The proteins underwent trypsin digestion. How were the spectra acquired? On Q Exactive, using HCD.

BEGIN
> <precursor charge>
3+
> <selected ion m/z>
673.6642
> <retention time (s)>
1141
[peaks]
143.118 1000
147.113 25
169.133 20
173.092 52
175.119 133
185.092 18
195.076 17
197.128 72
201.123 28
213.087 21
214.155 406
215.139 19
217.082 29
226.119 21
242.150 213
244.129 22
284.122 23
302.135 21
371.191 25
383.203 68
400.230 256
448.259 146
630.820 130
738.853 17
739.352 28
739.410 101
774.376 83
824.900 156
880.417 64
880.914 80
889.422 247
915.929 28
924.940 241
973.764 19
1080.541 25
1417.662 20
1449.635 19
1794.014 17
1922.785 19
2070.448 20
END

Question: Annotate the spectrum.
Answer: 175.119 -> y1 | 400.230 -> y3 | 739.410 -> y6 | 448.259 -> y7 2+ | 630.820 -> y10 2+ | 738.853 -> y12 2+ | 774.376 -> y13 2+ | 824.900 -> y14 2+ | 889.422 -> y15 2+ | 924.940 -> y16 2+ | 242.150 -> b2 | 371.191 -> b3 | 383.203 -> y3-NH3 | 1080.541 -> y9-NH3 | 880.417 -> y15-H2O 2+ | 880.914 -> y15-NH3 2+ | 915.929 -> y16-H2O 2+ | 143.118 -> a1 | 214.155 -> a2 | 173.092 -> internal TA | 217.082 -> internal TD | 226.119 -> internal PQ | 284.122 -> internal AET-H2O | 302.135 -> internal AET | 739.352 -> y12 2+ iso1

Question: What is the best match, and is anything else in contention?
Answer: [Carbamidomethyl]-IAETATDYSDRPLEPQR
Est. probability: 0.85
Not ruled out: none of these 0.15